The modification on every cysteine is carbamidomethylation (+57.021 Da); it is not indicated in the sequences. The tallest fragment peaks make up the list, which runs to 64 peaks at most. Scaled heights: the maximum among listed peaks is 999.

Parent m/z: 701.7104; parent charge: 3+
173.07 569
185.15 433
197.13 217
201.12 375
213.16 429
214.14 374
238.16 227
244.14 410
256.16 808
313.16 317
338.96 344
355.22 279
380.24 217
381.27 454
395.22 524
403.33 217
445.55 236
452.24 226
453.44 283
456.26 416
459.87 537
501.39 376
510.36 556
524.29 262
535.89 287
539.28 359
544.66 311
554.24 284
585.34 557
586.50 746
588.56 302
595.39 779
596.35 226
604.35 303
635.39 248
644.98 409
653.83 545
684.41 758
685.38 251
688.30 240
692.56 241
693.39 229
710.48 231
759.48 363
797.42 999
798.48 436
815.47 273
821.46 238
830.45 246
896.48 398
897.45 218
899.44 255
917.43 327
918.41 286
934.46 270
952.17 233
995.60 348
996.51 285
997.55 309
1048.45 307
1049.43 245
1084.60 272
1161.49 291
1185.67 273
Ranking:
- LSGGHSLHETSTVLVETVTK(+8) (confidence 0.99)
Molecular formula: C84[13C]6H151N23[15N]2O32
Matched intensity: 52%
Protein: Filamin-C (FLNC, Q14315)
Residues: 2597-2616
Organism: Homo sapiens
Measured neutral mass: 2102.109 Da
Residues whose order the peaks leave open: G3-H5, L7-H8, T19-K20
Peak annotations: 256.16: y2; 355.22: y3; 456.26: y4; 585.34: y5; 684.41: y6; 797.42: y7; 896.48: y8; 997.55: y9; 1084.60: y10; 1185.67: y11; 952.17: y18++; 995.60: y19++; 201.12: b2; 452.24: b5; 539.28: b6; 395.22: b8++; 459.87: b9++; 510.36: b10++; 554.24: b11++; 604.35: b12++; 403.33: b12+++; 653.83: b13++; 710.48: b14++; 238.16: y2-H2O; 815.47: b16-H2O++; 173.07: a2; 635.39: y18+++ or b7-NH3; 685.38: y6 isotope; 798.48: y7 isotope; 897.45: y8 isotope

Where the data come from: The biological material was derived from Homo sapiens. Hsp90β immunopurified, SDS-PAGE, trypsin/LysC digestion, SILAC heavy reference mixed 1:1; or miST digestion with TiO2 phosphopeptide enrichment. Orbitrap Fusion, nanoLC C18, PRM or DDA. Recorded on Orbitrap Fusion. The fragment scans are low resolution (about ±0.5 m/z).